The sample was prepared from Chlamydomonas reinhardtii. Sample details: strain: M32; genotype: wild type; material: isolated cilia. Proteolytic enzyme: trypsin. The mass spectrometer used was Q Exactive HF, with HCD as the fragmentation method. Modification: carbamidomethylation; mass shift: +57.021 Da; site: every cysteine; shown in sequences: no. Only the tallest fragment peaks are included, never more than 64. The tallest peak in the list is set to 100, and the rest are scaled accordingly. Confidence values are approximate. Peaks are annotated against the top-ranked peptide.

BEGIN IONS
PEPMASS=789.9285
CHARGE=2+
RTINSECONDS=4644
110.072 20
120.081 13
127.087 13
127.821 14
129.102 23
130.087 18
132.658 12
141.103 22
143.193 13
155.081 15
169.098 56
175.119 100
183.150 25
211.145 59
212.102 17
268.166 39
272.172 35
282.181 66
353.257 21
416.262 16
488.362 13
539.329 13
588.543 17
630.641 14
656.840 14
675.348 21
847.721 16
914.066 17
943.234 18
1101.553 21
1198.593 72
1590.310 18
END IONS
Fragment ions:
mz,ion
175.119,y1 +R
416.262,y3 +QL
1198.593,y13
211.145,b2 +LP
282.181,b3 +A
183.150,a2
127.087,PG-CO internal
141.103,PA-CO internal
155.081,PG internal
169.098,PA internal
212.102,PGG internal
268.166,PAV internal
Rank 1: LPAVPGGSGGQGGQQLR, 90%
Modifications: none; Monoisotopic mass: 1577.8274 Da; Precursor error: +9.5 ppm; Matched intensity: 59%; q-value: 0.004; Source protein: EF-hand domain-containing protein (CHLRE_14g609202v5, A0A2K3CX80); Residues: 321-337; Precursor neutral mass: 1577.842 Da